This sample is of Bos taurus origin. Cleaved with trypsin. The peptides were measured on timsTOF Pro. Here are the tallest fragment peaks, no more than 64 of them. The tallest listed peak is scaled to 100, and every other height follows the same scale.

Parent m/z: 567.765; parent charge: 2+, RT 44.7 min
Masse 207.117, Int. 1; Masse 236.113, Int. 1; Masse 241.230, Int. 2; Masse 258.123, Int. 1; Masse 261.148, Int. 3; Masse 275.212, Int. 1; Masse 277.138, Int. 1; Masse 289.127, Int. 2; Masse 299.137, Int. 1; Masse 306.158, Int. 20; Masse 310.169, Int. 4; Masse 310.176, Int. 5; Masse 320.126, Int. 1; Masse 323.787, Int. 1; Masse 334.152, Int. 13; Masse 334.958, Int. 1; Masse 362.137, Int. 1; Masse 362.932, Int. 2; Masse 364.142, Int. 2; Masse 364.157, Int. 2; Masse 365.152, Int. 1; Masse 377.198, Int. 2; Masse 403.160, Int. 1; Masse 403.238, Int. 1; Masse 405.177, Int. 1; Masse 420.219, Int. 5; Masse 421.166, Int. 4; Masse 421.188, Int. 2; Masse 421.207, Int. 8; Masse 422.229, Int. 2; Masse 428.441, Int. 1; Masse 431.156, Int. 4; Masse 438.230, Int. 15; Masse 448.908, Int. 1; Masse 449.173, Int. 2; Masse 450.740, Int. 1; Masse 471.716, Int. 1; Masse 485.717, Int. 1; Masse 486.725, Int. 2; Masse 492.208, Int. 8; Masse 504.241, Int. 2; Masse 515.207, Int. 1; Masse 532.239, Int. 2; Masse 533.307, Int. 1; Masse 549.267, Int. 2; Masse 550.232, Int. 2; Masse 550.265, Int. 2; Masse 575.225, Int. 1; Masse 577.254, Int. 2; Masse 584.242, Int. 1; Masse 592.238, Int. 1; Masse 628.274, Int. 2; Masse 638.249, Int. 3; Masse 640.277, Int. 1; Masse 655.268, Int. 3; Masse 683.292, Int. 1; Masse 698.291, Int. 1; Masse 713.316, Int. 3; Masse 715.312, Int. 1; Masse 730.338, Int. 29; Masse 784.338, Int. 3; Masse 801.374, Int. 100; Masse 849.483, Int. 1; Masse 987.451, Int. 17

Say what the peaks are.
y6 801.374, y5 730.338, a2 306.158, y7 987.451, y3 438.230, b2 334.152, internal AYEQ 492.208, y3-17 421.207, y2 310.176, y3-18 420.219, internal YEQ 421.166, y6-17 784.338, y5-17 713.316, y4-18 549.267, a3 377.198, internal WAY 421.188, internal YEQ-18 403.160, y7-17(2+) 485.717, internal WA 258.123

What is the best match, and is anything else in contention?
{"FWAYEQYK": "99%"}

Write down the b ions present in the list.
b2.

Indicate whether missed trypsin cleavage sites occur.
None present.

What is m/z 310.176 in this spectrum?
The identity of the m/z 310.176 peak is y2: the last 2 residues (YK), charge 1+.